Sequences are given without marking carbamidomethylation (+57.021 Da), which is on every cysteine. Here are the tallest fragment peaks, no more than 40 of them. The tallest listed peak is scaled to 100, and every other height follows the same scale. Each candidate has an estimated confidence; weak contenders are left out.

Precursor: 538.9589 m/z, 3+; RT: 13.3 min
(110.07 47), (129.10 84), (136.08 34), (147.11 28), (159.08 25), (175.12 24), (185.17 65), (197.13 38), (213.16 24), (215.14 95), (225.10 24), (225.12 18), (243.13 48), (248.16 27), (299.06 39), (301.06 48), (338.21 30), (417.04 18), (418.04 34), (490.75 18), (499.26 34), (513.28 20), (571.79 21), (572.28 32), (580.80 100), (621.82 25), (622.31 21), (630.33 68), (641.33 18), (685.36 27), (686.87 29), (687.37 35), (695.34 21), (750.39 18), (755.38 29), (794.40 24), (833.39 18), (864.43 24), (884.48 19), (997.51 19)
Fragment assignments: 110.07 = imm H, 129.10 = y1-H2O, 136.08 = imm Y, 147.11 = y1, 185.17 = internal LV-CO, 213.16 = internal LV, 215.14 = a2, 225.12 = b2-H2O, 243.13 = b2, 248.16 = y2, 338.21 = b3-H2O, 490.75 = y8-NH3 2+, 499.26 = y8 2+, 513.28 = y4, 571.79 = y9-H2O 2+, 572.28 = y9-NH3 2+, 580.80 = y9 2+, 621.82 = y10-NH3 2+, 630.33 = y10 2+, 641.33 = y5, 686.87 = y11 2+, 687.37 = y11 2+ 13C, 755.38 = y6, 997.51 = y8
Best hit: ELLVYNKNQHQTK
Probability: 99%
Modified residues: none | Molecular formula: C71H115N21O22 | Mass error: +1.4 ppm | Backbone bonds with an ion: 9 of 12 | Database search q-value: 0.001

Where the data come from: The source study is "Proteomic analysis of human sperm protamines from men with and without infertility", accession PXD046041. Sample from Homo sapiens. Experimental condition: material: sperm; extract: acid-extracted protamines, gel bands of protamine 1 and 2. Proteins were proteolysed with trypsin. The experiment used Orbitrap Fusion Lumos as its mass spectrometer.